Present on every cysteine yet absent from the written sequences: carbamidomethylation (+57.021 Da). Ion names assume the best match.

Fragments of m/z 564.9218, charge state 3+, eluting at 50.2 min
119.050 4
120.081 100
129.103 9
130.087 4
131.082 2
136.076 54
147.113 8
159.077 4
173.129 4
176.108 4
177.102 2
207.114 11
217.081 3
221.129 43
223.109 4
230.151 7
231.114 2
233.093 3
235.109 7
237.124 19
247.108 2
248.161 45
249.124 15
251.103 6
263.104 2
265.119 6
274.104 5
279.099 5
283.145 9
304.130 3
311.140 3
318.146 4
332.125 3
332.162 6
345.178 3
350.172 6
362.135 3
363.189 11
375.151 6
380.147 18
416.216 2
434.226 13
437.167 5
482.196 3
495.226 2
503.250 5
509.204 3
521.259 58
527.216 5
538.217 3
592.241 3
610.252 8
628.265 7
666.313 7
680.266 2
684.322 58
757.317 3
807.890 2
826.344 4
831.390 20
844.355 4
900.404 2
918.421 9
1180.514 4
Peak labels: imm. F (120.081), y_5 (521.259), y_6 (684.322), imm. Y (136.076), y_2 (248.161), a_2 (221.129), y_7 (831.390), int. TY-CO (237.124), int. TYD (380.147), b_2 (249.124), y_4 (434.226), y_3 (363.189), int. FS-CO (207.114), int. FY-CO (283.145), y_8 (918.421), y_1-H2O (129.103), y_1 (147.113), b_5-H2O (610.252), b_5 (628.265), y_2-H2O (230.151), int. FS (235.109), y_6-H2O (666.313), int. YS (251.103), b_3-H2O (332.162), b_3 (350.172), int. TY (265.119), int. SADT (375.151), int. SAD (274.104), int. YD (279.099), y_5-H2O (503.250), int. YSAD (437.167), int. FTYD (527.216), y_10 (1180.514), b_7-H2O (844.355), int. SA (159.077), y_1-NH3 (130.087), int. YS-CO (223.109), int. DT (217.081), int. TYD-H2O (362.135), b_6-H2O (757.317), int. FY (311.140), int. YS-H2O (233.093), y_3-H2O (345.178), y_4-H2O (416.216), b_4-H2O (495.226), b_2-H2O (231.114), y_8-H2O (900.404), int. TY-H2O (247.108), int. DF (263.104), int. SA-CO (131.082)
Best hit: TFTYDFSFYSADTK
How sure: high
Monoisotopic mass: 1691.7355 Da
Mass error: +4.8 ppm
Protein's organism: Homo sapiens
Observed mass: 1691.744 Da

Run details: Organism of origin: Homo sapiens. Proteolysis: trypsin. Fragmentation by HCD.